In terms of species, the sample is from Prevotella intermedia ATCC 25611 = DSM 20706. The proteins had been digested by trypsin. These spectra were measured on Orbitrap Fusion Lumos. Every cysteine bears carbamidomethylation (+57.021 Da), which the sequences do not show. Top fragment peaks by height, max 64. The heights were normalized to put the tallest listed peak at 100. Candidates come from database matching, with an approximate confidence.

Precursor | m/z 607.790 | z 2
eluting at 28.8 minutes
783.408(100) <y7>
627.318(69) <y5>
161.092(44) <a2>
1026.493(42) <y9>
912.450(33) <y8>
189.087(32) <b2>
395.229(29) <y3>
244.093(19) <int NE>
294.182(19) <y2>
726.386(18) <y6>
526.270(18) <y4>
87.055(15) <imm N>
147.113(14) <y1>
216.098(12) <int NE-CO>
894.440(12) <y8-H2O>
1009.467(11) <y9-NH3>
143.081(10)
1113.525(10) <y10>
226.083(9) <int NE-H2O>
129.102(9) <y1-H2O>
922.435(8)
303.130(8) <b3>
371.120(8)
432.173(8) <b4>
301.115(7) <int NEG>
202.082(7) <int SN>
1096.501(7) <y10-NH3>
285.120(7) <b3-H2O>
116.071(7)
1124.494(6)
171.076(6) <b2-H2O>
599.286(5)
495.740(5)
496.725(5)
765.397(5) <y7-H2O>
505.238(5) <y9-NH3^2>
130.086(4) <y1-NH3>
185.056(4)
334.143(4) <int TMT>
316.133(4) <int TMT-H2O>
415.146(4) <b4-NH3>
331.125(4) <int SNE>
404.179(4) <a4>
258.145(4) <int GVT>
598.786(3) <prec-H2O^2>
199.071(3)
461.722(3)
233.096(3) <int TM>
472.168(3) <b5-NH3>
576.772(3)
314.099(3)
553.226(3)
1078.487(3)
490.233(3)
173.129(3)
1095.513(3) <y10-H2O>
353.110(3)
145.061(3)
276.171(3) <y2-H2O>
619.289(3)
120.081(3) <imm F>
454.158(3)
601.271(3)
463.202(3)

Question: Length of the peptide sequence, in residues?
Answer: A total of 11 residues.

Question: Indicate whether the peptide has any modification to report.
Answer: No.

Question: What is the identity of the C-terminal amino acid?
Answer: K (lysine).

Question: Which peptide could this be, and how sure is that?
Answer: TSNEGVTMTFK
Confidence: 0.99
Alternatives: none found

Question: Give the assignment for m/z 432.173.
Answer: The ion b4 accounts for m/z 432.173: the first 4 residues (TSNE), charge 1+.

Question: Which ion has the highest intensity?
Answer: Assignment for m/z 783.408: y7, i.e. the last 7 residues (GVTMTFK), charge 1+.

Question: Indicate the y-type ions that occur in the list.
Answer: y1, y2, y3, y4, y5, y6, y7, y8, y9 and y10.